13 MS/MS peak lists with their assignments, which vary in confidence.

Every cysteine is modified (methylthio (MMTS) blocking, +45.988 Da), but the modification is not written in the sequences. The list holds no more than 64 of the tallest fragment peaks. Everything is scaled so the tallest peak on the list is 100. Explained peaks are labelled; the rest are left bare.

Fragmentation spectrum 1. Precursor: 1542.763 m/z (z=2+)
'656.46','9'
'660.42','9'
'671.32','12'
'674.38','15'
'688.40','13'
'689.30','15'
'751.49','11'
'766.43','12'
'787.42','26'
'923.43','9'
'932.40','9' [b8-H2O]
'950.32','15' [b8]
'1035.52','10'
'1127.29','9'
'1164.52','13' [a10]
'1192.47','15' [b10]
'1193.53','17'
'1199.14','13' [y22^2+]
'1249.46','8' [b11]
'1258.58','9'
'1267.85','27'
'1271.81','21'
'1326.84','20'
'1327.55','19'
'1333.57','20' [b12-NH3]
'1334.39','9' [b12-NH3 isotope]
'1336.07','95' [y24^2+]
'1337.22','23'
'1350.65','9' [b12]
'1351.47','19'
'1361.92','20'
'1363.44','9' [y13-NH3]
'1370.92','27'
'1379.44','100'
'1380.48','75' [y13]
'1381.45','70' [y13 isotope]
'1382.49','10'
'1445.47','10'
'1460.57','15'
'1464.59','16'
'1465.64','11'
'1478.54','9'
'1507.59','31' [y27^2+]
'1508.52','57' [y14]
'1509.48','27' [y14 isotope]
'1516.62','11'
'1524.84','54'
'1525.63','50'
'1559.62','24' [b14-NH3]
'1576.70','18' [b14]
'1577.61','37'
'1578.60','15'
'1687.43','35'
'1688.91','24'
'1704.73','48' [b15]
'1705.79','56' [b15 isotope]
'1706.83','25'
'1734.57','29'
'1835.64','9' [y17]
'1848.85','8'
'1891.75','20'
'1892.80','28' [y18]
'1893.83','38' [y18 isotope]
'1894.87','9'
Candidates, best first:
- ALNDHHVYLEGTLLKPN[+0.9840]MVTAGQSCPTK (60%)
- ALNDHHVYLEGTLLKPNMVTAGQSCPTK as its M+1 isotope (20%)
- ALNDHHVYLEGTLLKPNMVTAGQ[+0.9840]SCPTK (10%)
A deamidated peptide is hard to tell from a heavier isotope of the unmodified one.

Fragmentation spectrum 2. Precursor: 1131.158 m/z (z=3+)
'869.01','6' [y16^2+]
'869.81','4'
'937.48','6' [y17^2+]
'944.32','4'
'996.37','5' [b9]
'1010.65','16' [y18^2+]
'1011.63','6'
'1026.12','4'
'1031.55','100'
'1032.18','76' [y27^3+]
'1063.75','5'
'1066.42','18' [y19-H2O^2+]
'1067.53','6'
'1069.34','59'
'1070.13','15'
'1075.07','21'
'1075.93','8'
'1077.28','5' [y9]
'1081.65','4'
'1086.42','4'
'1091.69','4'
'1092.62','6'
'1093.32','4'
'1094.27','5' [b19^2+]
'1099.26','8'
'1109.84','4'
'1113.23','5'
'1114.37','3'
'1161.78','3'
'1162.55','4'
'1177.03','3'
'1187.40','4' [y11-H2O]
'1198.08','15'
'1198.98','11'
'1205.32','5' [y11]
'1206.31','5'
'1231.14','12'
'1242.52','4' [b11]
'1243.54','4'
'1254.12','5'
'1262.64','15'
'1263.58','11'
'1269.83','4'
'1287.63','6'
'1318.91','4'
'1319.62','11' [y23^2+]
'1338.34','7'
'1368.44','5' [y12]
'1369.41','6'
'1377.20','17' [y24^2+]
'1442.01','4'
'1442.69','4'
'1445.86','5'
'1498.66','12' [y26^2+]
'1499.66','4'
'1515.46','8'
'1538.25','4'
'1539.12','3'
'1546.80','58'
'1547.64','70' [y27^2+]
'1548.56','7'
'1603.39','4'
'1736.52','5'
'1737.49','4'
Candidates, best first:
- ANLPNEDLEFVQ[+0.9840]FHPTGIYGAGCLM[+15.9949]TEGCR (20%)
- ANLPN[+0.9840]EDLEFVQFHPTGIYGAGCLM[+15.9949]TEGCR (10%)
- ANLPNEDLEFVQFHPTGIYGAGCLM[+15.9949]TEGCR as its M+1 isotope (5%)
- AN[+0.9840]LPNEDLEFVQFHPTGIYGAGCLM[+15.9949]TEGCR (5%)

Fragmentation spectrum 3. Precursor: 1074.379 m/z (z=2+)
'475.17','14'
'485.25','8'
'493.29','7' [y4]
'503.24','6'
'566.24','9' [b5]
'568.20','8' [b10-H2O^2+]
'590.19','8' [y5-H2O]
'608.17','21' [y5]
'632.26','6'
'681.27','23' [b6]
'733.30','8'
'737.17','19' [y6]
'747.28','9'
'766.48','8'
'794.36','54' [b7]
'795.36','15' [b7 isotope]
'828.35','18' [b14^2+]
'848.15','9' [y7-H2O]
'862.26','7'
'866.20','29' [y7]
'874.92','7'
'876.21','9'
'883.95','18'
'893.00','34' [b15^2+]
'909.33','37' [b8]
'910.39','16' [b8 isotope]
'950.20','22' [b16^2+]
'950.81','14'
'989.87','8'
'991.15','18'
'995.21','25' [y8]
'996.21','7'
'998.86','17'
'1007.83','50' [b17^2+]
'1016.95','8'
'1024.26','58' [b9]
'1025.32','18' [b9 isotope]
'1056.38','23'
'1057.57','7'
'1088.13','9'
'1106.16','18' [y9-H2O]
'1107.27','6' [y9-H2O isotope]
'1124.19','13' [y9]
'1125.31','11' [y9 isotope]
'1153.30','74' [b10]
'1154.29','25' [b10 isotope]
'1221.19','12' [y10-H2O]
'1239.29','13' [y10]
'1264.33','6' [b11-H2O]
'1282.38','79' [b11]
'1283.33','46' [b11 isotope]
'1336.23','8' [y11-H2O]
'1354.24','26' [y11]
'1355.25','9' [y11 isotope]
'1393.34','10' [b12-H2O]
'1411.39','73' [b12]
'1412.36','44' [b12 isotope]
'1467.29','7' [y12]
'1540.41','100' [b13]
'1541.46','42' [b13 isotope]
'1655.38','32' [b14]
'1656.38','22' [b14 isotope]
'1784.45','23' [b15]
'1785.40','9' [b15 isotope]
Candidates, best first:
- VAHEEDIDDEEEEDEDDD (99%)
Mods: none
Cleavages seen: 13 of 17
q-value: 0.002

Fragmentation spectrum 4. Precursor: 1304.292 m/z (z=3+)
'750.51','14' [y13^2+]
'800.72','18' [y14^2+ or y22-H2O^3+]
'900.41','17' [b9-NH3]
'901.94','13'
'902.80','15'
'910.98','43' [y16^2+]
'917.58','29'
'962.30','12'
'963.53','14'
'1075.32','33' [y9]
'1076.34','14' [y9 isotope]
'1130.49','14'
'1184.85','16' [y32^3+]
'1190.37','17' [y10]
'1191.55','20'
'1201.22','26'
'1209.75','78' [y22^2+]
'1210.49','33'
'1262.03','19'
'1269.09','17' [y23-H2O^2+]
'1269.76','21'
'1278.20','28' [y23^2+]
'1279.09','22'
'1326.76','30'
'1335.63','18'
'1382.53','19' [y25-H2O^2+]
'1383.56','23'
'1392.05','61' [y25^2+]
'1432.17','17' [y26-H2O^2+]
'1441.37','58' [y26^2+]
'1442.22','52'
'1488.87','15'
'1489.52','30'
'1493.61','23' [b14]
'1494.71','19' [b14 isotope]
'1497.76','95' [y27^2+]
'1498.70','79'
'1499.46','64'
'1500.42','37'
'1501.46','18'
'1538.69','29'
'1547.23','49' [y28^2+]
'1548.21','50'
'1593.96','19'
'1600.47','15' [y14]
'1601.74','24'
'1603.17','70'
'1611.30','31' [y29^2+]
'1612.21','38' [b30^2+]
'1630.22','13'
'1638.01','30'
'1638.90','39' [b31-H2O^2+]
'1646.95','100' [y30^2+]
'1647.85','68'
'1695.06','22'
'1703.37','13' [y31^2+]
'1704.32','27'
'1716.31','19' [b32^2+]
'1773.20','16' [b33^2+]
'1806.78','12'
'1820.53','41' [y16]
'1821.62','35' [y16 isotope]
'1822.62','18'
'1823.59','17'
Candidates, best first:
- ATADFIAQVIVLNHPGQISN[+0.9840]GYTPVLDCHTAHIACK (90%)
Mods: deamidation on N20
Cleavages seen: 18 of 35
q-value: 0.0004

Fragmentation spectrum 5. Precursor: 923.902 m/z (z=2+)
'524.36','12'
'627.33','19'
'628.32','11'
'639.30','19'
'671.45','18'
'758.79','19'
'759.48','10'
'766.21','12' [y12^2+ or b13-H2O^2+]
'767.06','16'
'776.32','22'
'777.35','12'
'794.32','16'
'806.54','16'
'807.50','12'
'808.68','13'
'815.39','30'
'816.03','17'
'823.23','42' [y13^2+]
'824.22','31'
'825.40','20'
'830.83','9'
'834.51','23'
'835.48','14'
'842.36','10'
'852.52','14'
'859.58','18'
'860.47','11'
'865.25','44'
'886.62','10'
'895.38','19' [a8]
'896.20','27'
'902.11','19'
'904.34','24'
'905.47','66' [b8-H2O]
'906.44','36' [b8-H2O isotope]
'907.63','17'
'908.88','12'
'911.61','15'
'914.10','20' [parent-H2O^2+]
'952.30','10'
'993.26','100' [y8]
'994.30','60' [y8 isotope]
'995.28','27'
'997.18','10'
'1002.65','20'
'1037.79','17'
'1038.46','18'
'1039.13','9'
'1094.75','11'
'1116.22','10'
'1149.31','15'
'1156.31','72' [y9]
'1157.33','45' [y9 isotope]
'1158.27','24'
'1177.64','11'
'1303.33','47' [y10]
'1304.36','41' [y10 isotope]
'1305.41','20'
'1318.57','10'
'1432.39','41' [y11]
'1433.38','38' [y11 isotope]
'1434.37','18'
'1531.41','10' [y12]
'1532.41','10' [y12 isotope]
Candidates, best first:
- TVLVEFYAPWCGHCK as its M+2 isotope (99%)
Mods: only the fixed ones
Cleavages seen: 6 of 14
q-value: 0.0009

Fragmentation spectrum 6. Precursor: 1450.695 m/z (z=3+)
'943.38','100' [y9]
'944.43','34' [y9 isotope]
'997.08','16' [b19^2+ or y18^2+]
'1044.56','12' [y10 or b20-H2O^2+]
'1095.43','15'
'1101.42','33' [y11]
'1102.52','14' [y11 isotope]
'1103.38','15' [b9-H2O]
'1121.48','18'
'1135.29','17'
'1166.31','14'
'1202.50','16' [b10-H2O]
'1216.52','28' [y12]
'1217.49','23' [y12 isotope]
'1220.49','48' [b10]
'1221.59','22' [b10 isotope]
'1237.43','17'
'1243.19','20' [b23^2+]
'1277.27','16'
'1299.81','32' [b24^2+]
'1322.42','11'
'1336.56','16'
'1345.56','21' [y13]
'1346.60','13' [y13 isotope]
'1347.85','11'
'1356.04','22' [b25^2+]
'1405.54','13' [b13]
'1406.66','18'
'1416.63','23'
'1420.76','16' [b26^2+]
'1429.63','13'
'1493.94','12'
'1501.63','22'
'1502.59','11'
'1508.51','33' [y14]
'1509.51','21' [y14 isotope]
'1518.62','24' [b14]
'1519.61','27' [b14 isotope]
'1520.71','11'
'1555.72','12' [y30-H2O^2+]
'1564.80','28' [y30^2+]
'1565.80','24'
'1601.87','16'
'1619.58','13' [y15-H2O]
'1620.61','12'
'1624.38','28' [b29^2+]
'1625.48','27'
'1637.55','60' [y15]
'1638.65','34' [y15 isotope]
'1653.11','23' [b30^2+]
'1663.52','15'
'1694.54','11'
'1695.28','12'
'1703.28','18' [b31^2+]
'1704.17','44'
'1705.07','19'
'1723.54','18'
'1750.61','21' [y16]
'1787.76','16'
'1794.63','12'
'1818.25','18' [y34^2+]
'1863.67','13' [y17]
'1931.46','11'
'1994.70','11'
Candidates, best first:
- EGLHYNPYFVGGAIGM[+15.9949]AQALYSEIIEYEDGTPATQSQLAK as its M+2 isotope (85%)
Mods: oxidation on M16
Cleavages seen: 13 of 39
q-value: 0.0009

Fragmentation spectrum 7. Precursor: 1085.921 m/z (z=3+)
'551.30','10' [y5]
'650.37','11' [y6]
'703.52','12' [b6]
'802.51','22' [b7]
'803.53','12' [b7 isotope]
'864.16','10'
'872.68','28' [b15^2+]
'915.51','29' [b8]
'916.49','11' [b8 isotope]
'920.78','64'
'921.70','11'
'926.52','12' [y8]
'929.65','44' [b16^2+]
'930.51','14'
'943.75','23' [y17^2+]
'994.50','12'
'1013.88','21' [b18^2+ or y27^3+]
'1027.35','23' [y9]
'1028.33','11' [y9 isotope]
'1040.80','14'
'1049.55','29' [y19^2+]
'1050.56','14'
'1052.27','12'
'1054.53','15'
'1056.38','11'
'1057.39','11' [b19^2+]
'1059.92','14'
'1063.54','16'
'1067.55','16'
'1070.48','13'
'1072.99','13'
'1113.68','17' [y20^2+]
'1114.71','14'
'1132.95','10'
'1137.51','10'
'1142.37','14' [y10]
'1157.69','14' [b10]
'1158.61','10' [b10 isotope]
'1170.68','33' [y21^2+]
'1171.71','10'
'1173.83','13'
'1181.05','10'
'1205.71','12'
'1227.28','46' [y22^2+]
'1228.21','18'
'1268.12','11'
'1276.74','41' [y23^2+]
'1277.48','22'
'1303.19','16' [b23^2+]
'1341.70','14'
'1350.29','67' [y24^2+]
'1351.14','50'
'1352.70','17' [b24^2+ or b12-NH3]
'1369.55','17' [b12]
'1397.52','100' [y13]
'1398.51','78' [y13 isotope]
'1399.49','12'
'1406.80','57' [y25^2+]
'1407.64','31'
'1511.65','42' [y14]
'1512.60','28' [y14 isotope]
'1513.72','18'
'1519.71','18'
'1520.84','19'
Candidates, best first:
- SKNILFVINKPDVFKNPASDTYIVFGEAK as its M+1 isotope (99%)
Mods: none
Cleavages seen: 15 of 28
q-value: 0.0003

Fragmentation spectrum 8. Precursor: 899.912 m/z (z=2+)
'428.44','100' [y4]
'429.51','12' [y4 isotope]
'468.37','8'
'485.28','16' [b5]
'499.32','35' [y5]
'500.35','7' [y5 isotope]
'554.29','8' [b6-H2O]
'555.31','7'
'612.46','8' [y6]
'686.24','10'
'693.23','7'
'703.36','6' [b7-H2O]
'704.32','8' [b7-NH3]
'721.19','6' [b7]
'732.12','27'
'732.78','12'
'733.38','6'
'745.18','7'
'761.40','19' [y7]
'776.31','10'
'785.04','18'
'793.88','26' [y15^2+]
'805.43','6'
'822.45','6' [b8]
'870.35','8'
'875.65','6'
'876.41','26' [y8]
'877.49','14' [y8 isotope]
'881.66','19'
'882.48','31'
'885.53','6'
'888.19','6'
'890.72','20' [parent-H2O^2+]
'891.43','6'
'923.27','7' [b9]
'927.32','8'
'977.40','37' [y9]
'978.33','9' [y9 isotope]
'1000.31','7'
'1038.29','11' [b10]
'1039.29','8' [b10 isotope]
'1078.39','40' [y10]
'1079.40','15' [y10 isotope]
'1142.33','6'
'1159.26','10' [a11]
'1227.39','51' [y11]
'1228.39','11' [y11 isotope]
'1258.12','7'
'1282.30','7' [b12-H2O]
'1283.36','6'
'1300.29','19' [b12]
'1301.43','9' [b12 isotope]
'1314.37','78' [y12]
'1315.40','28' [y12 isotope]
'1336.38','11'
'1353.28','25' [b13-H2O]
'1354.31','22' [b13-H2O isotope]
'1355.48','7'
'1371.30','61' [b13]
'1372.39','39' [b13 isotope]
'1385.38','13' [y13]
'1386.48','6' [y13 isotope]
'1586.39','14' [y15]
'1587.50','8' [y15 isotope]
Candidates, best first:
- VISNASCTTN[+0.9840]CLAPLAK (99%)
Mods: deamidation on N10
Cleavages seen: 11 of 16
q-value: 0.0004

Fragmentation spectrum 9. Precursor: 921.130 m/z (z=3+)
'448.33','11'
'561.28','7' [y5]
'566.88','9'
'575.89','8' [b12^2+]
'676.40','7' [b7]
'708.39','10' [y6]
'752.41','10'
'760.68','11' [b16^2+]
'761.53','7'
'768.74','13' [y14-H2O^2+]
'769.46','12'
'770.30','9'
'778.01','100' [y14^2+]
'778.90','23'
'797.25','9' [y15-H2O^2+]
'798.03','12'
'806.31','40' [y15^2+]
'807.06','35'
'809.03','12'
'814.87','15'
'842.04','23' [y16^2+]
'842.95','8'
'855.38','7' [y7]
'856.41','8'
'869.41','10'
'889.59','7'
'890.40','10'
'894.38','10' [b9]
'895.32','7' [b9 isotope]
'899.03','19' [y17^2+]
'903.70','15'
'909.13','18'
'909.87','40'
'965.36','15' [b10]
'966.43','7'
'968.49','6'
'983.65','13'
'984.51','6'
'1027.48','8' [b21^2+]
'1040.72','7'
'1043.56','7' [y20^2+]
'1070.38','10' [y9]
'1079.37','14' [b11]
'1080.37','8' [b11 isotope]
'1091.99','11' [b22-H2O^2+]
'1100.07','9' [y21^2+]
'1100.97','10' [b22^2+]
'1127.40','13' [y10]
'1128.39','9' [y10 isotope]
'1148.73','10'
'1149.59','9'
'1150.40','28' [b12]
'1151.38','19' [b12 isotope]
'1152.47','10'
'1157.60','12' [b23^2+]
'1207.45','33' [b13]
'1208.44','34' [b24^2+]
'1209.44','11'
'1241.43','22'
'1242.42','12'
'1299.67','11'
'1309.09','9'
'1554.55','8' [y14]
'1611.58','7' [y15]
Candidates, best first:
- HTGPGILSMANAGPNTN[+0.9840]GSQFFITTVK (80%)
- HTGPGILSMANAGPN[+0.9840]TNGSQFFITTVK (15%)
The fragments leave the site open.

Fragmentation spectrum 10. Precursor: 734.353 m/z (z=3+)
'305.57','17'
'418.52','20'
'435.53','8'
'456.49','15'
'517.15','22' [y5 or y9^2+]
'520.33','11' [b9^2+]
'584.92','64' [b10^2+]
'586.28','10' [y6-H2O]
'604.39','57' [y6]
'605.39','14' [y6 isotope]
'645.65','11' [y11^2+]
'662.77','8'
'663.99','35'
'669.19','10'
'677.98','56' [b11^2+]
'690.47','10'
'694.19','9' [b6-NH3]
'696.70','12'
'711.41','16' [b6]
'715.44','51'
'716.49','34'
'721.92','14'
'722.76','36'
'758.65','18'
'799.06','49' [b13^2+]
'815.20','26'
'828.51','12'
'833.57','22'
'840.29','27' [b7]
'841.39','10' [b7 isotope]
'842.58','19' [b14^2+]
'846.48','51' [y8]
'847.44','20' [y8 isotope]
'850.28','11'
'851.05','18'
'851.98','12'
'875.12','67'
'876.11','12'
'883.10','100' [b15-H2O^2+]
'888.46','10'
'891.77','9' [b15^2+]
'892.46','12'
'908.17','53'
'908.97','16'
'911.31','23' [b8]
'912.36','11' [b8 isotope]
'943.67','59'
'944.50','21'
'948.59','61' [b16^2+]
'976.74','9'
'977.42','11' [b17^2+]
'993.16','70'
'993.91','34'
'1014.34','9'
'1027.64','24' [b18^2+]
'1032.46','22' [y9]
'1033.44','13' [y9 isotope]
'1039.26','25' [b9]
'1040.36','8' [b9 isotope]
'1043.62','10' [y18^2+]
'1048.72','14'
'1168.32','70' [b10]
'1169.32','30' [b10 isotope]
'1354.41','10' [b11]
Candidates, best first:
- NPQQDQEAQEWIESVLGTK as its M+1 isotope (85%)
Mods: none
Cleavages seen: 13 of 18

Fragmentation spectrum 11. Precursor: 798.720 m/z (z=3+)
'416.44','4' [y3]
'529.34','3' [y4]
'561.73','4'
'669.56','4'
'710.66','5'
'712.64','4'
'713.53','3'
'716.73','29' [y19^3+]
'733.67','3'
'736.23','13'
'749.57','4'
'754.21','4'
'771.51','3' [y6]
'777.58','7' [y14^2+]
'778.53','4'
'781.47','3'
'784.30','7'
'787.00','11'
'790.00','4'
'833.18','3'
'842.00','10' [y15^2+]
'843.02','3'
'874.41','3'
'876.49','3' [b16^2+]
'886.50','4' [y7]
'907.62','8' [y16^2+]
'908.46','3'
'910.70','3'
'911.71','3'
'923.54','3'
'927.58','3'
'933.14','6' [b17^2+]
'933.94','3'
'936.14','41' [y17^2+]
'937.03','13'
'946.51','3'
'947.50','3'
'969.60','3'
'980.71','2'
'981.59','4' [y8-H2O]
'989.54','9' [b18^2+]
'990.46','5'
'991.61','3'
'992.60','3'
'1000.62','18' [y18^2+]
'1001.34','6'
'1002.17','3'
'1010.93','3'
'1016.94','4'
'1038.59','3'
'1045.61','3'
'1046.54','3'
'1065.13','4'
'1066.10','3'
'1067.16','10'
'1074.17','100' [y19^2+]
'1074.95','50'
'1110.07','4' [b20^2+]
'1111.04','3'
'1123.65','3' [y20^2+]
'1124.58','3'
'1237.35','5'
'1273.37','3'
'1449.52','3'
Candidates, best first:
- FVFEGMEESGSHGLDELLIQR as its M+1 isotope (99%)
Mods: none
Cleavages seen: 13 of 20
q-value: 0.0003

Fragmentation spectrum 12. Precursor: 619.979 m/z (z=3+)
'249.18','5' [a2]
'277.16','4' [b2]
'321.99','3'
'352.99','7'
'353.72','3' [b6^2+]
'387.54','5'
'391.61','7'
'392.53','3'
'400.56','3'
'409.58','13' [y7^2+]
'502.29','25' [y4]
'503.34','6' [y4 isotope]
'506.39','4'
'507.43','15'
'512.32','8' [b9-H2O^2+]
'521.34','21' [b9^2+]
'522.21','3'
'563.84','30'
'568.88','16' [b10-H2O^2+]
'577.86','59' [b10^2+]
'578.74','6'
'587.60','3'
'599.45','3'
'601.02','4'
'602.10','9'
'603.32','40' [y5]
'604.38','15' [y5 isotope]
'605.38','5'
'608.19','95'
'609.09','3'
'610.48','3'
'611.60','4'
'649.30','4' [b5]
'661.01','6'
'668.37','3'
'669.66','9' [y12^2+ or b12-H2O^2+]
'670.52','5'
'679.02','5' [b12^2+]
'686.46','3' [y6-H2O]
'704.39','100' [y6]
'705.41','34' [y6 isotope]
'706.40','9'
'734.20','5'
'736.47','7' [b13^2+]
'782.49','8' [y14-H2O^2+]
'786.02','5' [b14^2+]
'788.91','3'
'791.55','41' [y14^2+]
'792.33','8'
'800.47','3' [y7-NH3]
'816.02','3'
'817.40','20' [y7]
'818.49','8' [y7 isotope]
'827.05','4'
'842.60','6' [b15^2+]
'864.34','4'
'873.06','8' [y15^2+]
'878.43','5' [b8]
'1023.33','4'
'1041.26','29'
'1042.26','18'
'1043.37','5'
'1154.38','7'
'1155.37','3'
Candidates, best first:
- LYDKEGN[+0.9840]GYITTDVLR (98%)
Mods: deamidation on N7
Cleavages seen: 12 of 15
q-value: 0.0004

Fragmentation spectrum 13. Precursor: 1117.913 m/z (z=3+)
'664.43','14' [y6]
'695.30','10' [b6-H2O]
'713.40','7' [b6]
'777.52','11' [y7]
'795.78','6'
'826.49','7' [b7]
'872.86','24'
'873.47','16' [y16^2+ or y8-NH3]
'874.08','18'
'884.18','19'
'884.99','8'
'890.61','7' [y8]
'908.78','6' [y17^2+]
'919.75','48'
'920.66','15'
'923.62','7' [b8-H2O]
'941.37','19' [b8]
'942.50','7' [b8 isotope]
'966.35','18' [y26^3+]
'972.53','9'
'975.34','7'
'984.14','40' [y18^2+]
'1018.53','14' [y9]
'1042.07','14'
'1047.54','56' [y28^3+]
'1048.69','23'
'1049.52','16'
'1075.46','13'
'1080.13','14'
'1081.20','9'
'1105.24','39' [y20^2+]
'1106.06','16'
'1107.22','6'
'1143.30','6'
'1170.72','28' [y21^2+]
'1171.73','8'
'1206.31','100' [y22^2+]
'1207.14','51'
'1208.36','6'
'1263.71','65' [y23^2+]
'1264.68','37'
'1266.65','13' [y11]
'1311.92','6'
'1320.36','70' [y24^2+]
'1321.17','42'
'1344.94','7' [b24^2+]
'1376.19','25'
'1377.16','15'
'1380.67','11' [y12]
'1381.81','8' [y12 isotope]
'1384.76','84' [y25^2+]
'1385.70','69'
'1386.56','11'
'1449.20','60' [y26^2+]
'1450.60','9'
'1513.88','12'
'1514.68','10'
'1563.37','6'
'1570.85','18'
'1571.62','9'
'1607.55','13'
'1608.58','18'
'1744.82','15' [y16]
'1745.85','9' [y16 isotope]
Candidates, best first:
- LVNEKELDAMLEEAPGPINFTQLLSLFAAR plus a sodium ion in place of a proton (+21.982 Da), site not determined (90%)

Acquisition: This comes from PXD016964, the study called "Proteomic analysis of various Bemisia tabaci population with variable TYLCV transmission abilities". The sample comes from Bemisia tabaci. Recorded for this sample: material: whole adult insects; medium: cotton seedlings. Digestion was done with trypsin. The peptides were measured on LTQ Orbitrap Velos. Fragments were measured at unit resolution, so match them within 0.5 m/z.